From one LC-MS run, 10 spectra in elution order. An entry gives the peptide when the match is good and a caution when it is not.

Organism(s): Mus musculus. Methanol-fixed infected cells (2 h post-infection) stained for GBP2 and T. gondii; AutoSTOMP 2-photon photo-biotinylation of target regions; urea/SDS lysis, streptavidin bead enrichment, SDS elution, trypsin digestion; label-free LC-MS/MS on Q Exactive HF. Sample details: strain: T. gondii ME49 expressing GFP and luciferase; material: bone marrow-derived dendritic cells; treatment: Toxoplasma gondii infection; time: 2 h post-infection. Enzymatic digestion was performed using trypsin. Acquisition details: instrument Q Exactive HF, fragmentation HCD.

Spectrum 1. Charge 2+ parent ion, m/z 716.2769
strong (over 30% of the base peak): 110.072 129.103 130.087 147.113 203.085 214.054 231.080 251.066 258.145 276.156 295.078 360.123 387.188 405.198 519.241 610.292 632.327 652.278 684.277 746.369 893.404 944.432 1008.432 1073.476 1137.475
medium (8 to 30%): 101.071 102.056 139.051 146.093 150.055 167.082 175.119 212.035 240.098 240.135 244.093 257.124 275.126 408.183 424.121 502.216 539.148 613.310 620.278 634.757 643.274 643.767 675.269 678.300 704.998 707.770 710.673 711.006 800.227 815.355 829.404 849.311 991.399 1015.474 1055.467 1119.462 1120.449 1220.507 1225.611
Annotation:
  147.11 y1
  276.16 y2
  405.20 y3
  519.24 y4
  632.33 y5
  746.37 y6
  893.40 y7
  1008.43 y8
  1137.48 y9
  634.76 y10++
  295.08 b2
  424.12 b3
  539.15 b4
  800.23 b6
  129.10 y1-H2O
  130.09 y1-NH3
  258.15 y2-H2O
  387.19 y3-H2O
  502.22 y4-NH3
  829.40 y7-CH4SO
  944.43 y8-CH4SO
  991.40 y8-NH3
  1073.48 y9-CH4SO
  1119.46 y9-H2O
  1120.45 y9-NH3
  849.31 b7-CH4SO
  684.28 p-CH4SO++
  707.77 p-NH3++
  244.09 NE internal
  102.06 imm. E
First choice: M(diox)MEDM(ox)NLNEEK [65%]; or MM(diox)EDM(ox)NLNEEK [25%]
Same sequence; the site is what is uncertain.
Precursor neutral mass: 1430.539 Da

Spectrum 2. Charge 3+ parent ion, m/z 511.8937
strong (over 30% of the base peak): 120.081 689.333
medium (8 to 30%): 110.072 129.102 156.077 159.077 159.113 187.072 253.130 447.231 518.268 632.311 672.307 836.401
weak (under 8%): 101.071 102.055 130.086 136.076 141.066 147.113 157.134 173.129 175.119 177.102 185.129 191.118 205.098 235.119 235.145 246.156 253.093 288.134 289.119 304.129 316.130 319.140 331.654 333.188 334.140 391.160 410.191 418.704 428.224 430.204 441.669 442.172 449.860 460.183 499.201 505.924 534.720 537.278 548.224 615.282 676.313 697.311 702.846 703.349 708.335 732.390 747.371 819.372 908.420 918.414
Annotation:
  156.08 y1
  253.13 y2
  537.28 y5
  697.31 y6
  449.86 y11+++
  499.20 b8++
  534.72 b9++
  235.12 y2-H2O
  159.11 a2
  110.07 imm. H
  120.08 imm. F
First choice: SVHDNHFC(cam)AVNPH [60%]
Precursor neutral mass: 1532.659 Da

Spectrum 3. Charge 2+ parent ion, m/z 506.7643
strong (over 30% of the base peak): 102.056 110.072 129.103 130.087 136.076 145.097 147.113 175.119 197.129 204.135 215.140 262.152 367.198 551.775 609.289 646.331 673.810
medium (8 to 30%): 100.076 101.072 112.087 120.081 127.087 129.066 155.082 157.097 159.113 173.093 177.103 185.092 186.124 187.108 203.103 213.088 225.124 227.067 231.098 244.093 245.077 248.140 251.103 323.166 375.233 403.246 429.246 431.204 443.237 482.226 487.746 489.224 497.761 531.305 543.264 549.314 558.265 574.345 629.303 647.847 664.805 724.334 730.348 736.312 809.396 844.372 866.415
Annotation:
  147.11 y1
  204.14 y2
  367.20 y3
  482.23 y4
  403.25 b3
  531.31 b4
  646.33 b5
  809.40 b6
  866.42 b7
  129.10 y1-H2O
  130.09 y1-NH3
  186.12 y2-H2O
  187.11 y2-NH3
  629.30 b5-NH3
  497.76 p-H2O++
  101.07 imm. Q
  112.09 imm. R-NH3
  120.08 imm. F
  136.08 imm. Y
First choice: RVFQN(deam)YGK [99%]
PTMs: deamidation on N5; Precursor neutral mass: 1011.514 Da; Order not fixed by the main ion series: R1-F3

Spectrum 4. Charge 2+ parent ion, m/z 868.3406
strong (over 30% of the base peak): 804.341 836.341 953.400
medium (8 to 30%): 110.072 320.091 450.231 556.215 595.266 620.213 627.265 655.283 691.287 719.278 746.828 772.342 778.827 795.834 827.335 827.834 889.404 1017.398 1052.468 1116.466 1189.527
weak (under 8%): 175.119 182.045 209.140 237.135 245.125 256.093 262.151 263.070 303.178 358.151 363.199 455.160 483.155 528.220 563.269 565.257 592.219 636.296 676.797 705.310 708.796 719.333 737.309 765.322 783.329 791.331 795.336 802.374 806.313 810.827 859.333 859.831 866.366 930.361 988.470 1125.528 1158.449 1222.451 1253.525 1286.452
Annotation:
  175.12 y1
  262.15 y2
  363.20 y3
  450.23 y4
  565.26 y5
  636.30 y6
  930.36 y8
  1017.40 y9
  1116.47 y10
  1253.53 y11
  627.27 y11++
  708.80 y12++
  737.31 y13++
  810.83 y14++
  263.07 b2
  320.09 b3
  483.16 b4
  620.21 b5
  719.28 b6
  806.31 b7
  1286.45 b11
  245.13 y2-NH3
  778.83 y14-CH4SO++
  256.09 b3-CH4SO
  556.22 b5-CH4SO
  655.28 b6-CH4SO
  1222.45 b11-CH4SO
  455.16 a4
  592.22 a5
  691.29 a6
  836.34 p-CH4SO++
  859.33 p-H2O++
  859.83 p-NH3++
  358.15 GYH internal
  110.07 imm. H
First choice: DM(ox)GYHVSM(diox)MADSTSR [50%]; or DM(ox)GYHVSMM(diox)ADSTSR [40%]
Same sequence; the site is what is uncertain.
Precursor neutral mass: 1734.667 Da

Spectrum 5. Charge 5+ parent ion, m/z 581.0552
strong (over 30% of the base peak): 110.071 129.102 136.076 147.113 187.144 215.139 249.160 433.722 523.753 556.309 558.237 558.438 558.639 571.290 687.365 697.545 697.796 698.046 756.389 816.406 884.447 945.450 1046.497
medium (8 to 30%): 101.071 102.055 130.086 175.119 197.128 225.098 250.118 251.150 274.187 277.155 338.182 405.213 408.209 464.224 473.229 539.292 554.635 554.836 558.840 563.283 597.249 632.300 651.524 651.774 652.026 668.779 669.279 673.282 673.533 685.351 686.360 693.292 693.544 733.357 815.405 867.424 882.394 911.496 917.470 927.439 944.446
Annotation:
  147.11 y1
  408.21 y4
  632.30 y6
  597.25 y11++
  558.24 y25^5
  129.10 y1-H2O
  130.09 y1-NH3
  102.06 imm. E
  110.07 imm. H
  558.44 y25^5 isotope
  558.64 y25^5 2nd isotope
  558.84 y25^5 3rd isotope
First choice: LPSHSFEVDHEDADKDEDTTSHSSSK with an M+1 precursor [60%]
Precursor neutral mass: 2900.240 Da (M+1 peak)

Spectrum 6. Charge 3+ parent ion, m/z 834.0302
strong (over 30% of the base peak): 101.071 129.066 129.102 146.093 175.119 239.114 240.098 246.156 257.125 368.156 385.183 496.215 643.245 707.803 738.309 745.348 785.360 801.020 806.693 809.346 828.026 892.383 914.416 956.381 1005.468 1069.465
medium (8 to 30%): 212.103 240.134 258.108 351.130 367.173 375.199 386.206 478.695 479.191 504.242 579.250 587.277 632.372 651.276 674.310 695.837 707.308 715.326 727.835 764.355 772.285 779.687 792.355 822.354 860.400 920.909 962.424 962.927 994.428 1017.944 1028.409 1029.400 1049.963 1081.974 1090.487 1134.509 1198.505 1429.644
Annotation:
  175.12 y1
  246.16 y2
  375.20 y3
  504.24 y4
  956.38 y8
  478.70 y8++
  1069.47 y9
  1198.51 y10
  727.84 y12++
  792.36 y13++
  920.91 y15++
  994.43 y16++
  257.13 b2
  385.18 b3
  962.42 y16-CH4SO++
  239.11 b2-H2O
  240.10 b2-NH3
  367.17 b3-H2O
  368.16 b3-NH3
  496.22 b4-NH3
  643.25 b5-NH3
  1028.41 b8-H2O
  1029.40 b8-NH3
  579.25 b9-NH3++
  707.31 b11-H2O++
  707.80 b11-NH3++
  101.07 a1
  828.03 p-H2O+++
  258.11 EQ internal
  386.21 QEK internal
  962.93 y16-CH4SO++ isotope
First choice: QQQQM(ox)EQEKQELM(diox)ASMEEAR [50%]; or QQQQM(ox)EQEKQELMASM(diox)EEAR [40%]
Same sequence; the site is what is uncertain.
Precursor neutral mass: 2499.069 Da

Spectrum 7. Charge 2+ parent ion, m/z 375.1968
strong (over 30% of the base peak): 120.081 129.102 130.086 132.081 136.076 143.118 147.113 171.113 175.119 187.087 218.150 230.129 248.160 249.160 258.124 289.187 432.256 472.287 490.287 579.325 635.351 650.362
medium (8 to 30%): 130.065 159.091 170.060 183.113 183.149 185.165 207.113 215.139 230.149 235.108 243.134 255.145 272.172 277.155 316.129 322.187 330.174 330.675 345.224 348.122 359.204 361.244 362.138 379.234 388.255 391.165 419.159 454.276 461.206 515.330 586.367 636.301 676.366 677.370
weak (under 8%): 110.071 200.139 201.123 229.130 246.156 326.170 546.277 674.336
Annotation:
  147.11 y1
  218.15 y2
  289.19 y3
  388.26 y4
  636.30 y6
  362.14 b3
  461.21 b4
  129.10 y1-H2O
  130.09 y1-NH3
  200.14 y2-H2O
  201.12 y2-NH3
  183.15 a2
First choice: LPC(triox)VAAK [90%]
PTMs: trioxidation on C3; Precursor neutral mass: 748.379 Da; Order not fixed by the main ion series: P2-C3

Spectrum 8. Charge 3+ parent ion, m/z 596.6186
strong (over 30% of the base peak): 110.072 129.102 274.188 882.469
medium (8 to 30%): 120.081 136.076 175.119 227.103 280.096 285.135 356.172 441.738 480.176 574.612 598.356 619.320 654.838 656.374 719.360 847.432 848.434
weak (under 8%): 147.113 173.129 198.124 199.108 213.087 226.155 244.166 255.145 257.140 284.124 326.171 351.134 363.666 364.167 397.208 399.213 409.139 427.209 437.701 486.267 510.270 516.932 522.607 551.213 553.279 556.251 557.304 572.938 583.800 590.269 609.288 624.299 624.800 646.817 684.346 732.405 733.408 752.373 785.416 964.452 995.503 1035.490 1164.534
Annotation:
  175.12 y1
  274.19 y2
  486.27 y4
  557.30 y5
  656.37 y6
  785.42 y7
  882.47 y8
  441.74 y8++
  510.27 y9++
  583.80 y10++
  619.32 y11++
  654.84 y12++
  719.36 y13++
  522.61 y14+++
  572.94 y15+++
  351.13 b3
  480.18 b4
  551.21 b5
  199.11 PE-CO internal
  213.09 PD internal
  227.10 PE internal
  257.14 FH-CO internal
  280.10 C(triox)K internal
  284.12 APD internal
  285.14 FH internal
  326.17 PEV internal
  356.17 AFH internal
  397.21 PEVA internal
  409.14 C(triox)KE internal
  427.21 AAFH internal
  609.29 PEVAPD internal
  110.07 imm. H
  120.08 imm. F
First choice: AC(triox)KEAAFHPEVAPDVR [85%]
PTMs: trioxidation on C2; Precursor neutral mass: 1786.834 Da; Order not fixed by the main ion series: P13-D14

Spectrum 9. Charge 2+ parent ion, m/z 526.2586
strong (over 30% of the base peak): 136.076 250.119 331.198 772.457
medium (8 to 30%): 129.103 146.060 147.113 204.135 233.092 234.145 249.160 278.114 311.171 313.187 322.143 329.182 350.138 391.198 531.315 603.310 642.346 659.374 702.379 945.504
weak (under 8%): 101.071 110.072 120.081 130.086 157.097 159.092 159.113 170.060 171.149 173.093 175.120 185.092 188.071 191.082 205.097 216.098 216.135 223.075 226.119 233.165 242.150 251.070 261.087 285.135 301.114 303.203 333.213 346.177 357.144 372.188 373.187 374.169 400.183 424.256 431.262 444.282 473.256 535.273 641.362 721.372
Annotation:
  147.11 y1
  204.14 y2
  303.20 y3
  431.26 y5
  216.14 y5++
  603.31 y7
  702.38 y8
  251.07 b2
  350.14 b3
  129.10 y1-H2O
  130.09 y1-NH3
  223.08 a2
  322.14 a3
First choice: C(triox)VVVGDGAVGK [85%]
PTMs: trioxidation on C1; Precursor neutral mass: 1050.503 Da; Order not fixed by the main ion series: C1-V2, G5-D6, G7-A8

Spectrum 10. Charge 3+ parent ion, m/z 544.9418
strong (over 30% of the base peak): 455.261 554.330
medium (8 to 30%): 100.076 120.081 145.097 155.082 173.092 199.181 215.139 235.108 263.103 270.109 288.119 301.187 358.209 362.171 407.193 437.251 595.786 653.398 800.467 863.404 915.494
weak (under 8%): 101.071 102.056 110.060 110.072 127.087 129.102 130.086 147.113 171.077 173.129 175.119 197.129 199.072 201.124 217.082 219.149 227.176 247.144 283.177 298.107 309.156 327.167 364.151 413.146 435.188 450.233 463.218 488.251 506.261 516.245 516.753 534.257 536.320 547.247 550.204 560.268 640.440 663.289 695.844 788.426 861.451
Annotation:
  175.12 y1
  547.25 y5
  788.43 y7
  516.75 y9++
  560.27 y10++
  595.79 y11++
  695.84 y13++
  450.23 y8-H2O++
  102.06 a1
  215.14 a2
First choice: ELSLASN(deam)ELKDEGAR [80%]
Precursor neutral mass: 1631.804 Da